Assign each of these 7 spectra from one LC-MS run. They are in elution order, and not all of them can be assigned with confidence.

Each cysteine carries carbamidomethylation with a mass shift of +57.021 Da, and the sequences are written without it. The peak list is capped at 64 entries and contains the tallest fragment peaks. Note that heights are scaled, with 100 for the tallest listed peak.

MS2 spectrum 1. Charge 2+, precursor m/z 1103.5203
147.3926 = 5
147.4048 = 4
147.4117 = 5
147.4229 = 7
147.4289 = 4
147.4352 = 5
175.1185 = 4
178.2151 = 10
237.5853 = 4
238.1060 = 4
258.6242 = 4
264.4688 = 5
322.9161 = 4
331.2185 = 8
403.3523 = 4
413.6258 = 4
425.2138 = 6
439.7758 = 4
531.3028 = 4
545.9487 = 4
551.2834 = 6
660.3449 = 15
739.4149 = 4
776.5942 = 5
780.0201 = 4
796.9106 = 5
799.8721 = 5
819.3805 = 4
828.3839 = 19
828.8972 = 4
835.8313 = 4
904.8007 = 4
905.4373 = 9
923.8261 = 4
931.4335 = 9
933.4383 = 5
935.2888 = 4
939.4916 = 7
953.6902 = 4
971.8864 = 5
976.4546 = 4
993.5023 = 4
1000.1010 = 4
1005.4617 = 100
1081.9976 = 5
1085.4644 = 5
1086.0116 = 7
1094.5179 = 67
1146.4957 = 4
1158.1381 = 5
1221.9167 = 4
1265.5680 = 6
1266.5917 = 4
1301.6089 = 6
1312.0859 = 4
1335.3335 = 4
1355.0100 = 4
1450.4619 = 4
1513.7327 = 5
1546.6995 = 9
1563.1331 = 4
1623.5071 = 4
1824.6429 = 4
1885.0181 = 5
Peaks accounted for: 175.1185 -> y(1); 331.2185 -> y(2); 531.3028 -> y(4); 660.3449 -> y(5); 933.4383 -> y(8); 1301.6089 -> y(12); 799.8721 -> y(15)^2; 828.3839 -> y(16)^2; 1005.4617 -> y(20)^2; 551.2834 -> b(6); 905.4373 -> b(10); 1546.6995 -> b(17); 819.3805 -> y(16)-H2O^2; 1094.5179 -> precursor-H2O^2
Interpretation: VPGPAEGPAEPAAEASDEAERR
ID confidence: highly likely, 90%
Close rivals: -
Monoisotopic mass: 2205.0298 Da

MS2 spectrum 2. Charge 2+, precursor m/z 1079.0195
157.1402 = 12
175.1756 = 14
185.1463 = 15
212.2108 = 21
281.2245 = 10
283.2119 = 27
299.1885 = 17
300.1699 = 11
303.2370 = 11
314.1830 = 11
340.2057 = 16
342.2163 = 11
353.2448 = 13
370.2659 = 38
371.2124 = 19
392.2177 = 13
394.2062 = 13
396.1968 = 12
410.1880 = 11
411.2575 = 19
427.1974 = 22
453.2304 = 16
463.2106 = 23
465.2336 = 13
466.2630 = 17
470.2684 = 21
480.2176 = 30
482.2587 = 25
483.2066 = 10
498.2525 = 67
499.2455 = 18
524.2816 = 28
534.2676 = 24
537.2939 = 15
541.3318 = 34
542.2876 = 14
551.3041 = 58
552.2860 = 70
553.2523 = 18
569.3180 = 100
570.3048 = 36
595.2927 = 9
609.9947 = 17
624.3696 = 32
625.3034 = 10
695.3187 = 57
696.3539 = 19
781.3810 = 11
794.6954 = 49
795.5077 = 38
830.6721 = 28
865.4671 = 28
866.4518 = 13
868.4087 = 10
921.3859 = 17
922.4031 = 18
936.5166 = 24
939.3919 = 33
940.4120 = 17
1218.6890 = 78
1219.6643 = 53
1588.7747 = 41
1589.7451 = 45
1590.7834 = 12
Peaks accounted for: 865.4671 -> y(8); 1588.7747 -> y(16); 427.1974 -> b(5); 552.2860 -> y(11)-H2O^2; 480.2176 -> b(6)-H2O; 922.4031 -> b(11)-NH3
Interpretation: SPNAGAAPDSAPGQAAVASAYQR
ID confidence: about even, 60%
Close rivals: another sequence or form, about even, 40%

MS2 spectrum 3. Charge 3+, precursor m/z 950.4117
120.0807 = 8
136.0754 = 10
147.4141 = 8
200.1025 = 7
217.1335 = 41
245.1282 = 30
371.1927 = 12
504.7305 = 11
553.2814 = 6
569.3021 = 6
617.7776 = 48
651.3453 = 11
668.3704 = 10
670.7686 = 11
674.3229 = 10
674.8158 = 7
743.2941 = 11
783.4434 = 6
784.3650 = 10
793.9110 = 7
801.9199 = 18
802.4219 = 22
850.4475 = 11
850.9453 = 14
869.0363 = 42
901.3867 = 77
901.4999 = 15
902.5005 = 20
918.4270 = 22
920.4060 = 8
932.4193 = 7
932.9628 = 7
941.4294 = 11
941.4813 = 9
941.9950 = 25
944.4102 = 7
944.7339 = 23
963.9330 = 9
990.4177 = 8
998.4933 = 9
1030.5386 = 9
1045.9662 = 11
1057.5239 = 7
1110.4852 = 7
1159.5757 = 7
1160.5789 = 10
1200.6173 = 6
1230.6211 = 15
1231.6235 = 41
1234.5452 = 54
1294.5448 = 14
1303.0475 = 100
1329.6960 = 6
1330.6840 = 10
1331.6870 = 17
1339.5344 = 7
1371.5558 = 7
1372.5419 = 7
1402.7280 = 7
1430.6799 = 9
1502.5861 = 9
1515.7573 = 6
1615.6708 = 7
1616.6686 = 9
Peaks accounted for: 784.3650 -> y(6); 504.7305 -> y(8)^2; 1234.5452 -> y(10); 617.7776 -> y(10)^2; 674.3229 -> y(11)^2; 963.9330 -> y(16)^2; 1303.0475 -> y(21)^2; 869.0363 -> y(21)^3; 901.3867 -> y(22)^3; 245.1282 -> b(2); 1339.5344 -> b(11); 1502.5861 -> b(12); 1615.6708 -> b(13); 1294.5448 -> y(21)-NH3^2; 217.1335 -> a(2); 944.4102 -> precursor-H2O^3; 944.7339 -> precursor-NH3^3; 120.0807 -> immonium F; 136.0754 -> immonium Y; 1616.6686 -> b(13) iso1
Interpretation: FPPCEEYSQNSYIPEHSPEYYGR
ID confidence: highly likely, 90%
Close rivals: -
Monoisotopic mass: 2848.2075 Da

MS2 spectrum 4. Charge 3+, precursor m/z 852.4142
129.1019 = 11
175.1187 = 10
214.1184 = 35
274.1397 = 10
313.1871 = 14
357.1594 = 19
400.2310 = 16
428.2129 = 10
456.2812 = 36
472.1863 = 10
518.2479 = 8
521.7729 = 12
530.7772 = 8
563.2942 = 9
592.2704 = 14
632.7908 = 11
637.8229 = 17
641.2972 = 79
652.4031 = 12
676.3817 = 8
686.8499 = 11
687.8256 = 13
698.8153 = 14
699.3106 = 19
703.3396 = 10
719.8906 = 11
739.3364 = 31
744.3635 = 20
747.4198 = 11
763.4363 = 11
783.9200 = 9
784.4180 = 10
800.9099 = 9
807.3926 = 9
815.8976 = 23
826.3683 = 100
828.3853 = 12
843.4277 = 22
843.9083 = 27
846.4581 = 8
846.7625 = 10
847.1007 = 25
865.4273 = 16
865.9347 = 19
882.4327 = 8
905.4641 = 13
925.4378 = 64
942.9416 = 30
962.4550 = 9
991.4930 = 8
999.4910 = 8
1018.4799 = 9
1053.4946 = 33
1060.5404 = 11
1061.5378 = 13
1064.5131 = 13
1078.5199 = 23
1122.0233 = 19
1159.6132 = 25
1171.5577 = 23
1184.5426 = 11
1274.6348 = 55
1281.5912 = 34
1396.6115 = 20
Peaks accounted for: 175.1187 -> y(1); 592.2704 -> y(5); 739.3364 -> y(6); 826.3683 -> y(7); 925.4378 -> y(8); 1053.4946 -> y(9); 1184.5426 -> y(10); 1281.5912 -> y(11); 641.2972 -> y(11)^2; 1396.6115 -> y(12); 698.8153 -> y(12)^2; 1064.5131 -> y(18)^2; 1122.0233 -> y(19)^2; 1171.5577 -> y(20)^2; 214.1184 -> b(2); 313.1871 -> b(3); 428.2129 -> b(4); 703.3396 -> b(6); 1060.5404 -> b(9); 530.7772 -> b(9)^2; 1159.6132 -> b(10); 1274.6348 -> b(11); 637.8229 -> b(11)^2; 815.8976 -> b(14)^2; 865.4273 -> b(15)^2; 518.2479 -> y(9)-H2O^2; 632.7908 -> y(11)-NH3^2; 521.7729 -> b(9)-H2O^2; 357.1594 -> int PMQ; 472.1863 -> int DPMQ; 699.3106 -> y(12)^2 iso1; 865.9347 -> b(15)^2 iso1; 1061.5378 -> b(9) iso1
Interpretation: VNVDFQKQTVDPMQVSFNTSDR
ID confidence: almost certain, 99%
Close rivals: -
Monoisotopic mass: 2554.2122 Da

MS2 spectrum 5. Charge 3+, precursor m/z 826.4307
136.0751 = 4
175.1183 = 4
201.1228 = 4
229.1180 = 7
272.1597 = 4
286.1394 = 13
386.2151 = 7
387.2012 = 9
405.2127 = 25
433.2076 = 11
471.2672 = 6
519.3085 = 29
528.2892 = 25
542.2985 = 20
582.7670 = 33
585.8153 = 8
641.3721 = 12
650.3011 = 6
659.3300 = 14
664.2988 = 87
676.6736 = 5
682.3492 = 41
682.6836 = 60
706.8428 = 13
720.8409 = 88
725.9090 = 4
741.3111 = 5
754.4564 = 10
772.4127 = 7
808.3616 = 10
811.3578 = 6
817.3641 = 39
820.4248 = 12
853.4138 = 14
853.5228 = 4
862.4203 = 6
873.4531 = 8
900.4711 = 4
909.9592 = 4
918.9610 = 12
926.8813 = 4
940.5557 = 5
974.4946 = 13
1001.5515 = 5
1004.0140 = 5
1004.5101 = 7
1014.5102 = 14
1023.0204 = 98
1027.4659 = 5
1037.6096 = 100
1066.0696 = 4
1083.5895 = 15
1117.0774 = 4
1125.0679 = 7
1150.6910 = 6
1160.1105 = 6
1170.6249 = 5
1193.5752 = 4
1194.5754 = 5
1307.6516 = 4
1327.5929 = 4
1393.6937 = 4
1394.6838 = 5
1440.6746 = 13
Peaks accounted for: 175.1183 -> y(1); 471.2672 -> y(4); 528.2892 -> y(5); 641.3721 -> y(6); 754.4564 -> y(7); 853.5228 -> y(8); 940.5557 -> y(9); 1037.6096 -> y(10); 519.3085 -> y(10)^2; 1150.6910 -> y(11); 725.9090 -> y(13)^2; 1001.5515 -> y(18)^2; 1066.0696 -> y(19)^2; 1160.1105 -> y(21)^2; 1027.4659 -> b(10); 582.7670 -> b(11)^2; 1327.5929 -> b(12); 664.2988 -> b(12)^2; 1440.6746 -> b(13); 720.8409 -> b(13)^2; 862.4203 -> b(16)^2; 918.9610 -> b(17)^2; 1004.0140 -> b(19)^2; 853.4138 -> b(16)-H2O^2; 909.9592 -> b(17)-H2O^2; 820.4248 -> precursor-H2O^3; 136.0751 -> immonium Y; 1004.5101 -> b(19)^2 iso1
Interpretation: SASTEATHEIHYIPSVLLGPQAR
ID confidence: almost certain, 99%
Close rivals: -
Monoisotopic mass: 2476.2710 Da

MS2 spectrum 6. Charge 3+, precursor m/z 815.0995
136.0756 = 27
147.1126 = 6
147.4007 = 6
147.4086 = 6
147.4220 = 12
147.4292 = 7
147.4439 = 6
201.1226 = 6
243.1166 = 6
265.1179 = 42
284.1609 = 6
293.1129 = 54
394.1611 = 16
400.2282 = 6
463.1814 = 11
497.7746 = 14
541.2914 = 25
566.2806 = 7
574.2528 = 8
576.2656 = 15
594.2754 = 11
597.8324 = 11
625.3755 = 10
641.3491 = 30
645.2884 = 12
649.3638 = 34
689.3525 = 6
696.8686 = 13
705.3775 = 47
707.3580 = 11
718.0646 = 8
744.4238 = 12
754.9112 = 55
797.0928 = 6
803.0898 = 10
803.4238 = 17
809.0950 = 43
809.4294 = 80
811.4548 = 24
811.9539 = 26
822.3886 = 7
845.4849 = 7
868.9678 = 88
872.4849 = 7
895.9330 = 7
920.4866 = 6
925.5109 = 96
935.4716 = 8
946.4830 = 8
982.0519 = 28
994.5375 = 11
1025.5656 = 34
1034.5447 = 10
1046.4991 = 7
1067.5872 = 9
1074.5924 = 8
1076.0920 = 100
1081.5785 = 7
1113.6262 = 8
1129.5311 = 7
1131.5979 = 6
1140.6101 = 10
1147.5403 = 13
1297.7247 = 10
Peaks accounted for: 400.2282 -> y(3); 625.3755 -> y(5); 994.5375 -> y(9); 497.7746 -> y(9)^2; 1081.5785 -> y(10); 541.2914 -> y(10)^2; 597.8324 -> y(11)^2; 641.3491 -> y(12)^2; 705.3775 -> y(13)^2; 754.9112 -> y(14)^2; 811.4548 -> y(15)^2; 868.9678 -> y(16)^2; 925.5109 -> y(17)^2; 982.0519 -> y(18)^2; 1025.5656 -> y(19)^2; 1076.0920 -> y(20)^2; 1140.6101 -> y(21)^2; 293.1129 -> b(2); 394.1611 -> b(3); 594.2754 -> b(5); 707.3580 -> b(6); 822.3886 -> b(7); 935.4716 -> b(8); 1034.5447 -> b(9); 696.8686 -> y(13)-NH3^2; 1067.5872 -> y(20)-NH3^2; 1131.5979 -> y(21)-H2O^2; 463.1814 -> b(4)-H2O; 576.2656 -> b(5)-H2O; 689.3525 -> b(6)-H2O; 265.1179 -> a(2); 566.2806 -> a(5); 809.0950 -> precursor-H2O^3; 809.4294 -> precursor-NH3^3; 201.1226 -> int SL; 136.0756 -> immonium Y; 811.9539 -> y(15)^2 iso1
Interpretation: YETSLLDLVQSLSPNSAPKPQR
ID confidence: almost certain, 99%
Close rivals: -
Monoisotopic mass: 2442.2755 Da

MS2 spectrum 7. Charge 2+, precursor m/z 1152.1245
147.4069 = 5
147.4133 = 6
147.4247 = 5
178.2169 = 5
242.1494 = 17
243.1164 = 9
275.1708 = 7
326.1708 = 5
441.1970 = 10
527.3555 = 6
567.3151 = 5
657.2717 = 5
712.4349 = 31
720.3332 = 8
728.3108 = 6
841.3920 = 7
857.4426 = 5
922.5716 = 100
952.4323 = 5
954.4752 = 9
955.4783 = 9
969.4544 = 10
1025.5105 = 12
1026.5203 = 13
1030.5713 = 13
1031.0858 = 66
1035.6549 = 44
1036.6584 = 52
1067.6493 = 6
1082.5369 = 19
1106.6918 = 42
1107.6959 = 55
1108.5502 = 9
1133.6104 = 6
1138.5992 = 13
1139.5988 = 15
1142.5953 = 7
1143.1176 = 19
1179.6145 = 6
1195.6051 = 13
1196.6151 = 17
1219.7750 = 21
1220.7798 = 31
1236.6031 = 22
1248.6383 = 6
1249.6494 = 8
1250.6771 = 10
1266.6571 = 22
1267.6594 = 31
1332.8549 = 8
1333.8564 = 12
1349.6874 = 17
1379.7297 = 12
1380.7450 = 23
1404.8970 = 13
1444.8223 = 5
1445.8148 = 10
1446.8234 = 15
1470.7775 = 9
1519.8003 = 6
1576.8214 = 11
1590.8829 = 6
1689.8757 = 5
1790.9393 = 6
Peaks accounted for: 720.3332 -> y(6); 1108.5502 -> y(10); 1236.6031 -> y(12); 1349.6874 -> y(13); 1519.8003 -> y(15); 1576.8214 -> y(16); 1689.8757 -> y(17); 242.1494 -> b(2); 1067.6493 -> b(11); 1143.1176 -> precursor-H2O^2
Interpretation: LQLSTALGGLLGAGFAICTQSPK
ID confidence: highly likely, 90%
Close rivals: -
Monoisotopic mass: 2302.2355 Da

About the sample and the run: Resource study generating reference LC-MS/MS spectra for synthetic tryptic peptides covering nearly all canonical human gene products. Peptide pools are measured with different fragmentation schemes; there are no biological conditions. Sample conditions: run type: standard. Precursors were fragmented using HCD. Sample: chemically synthesised peptides.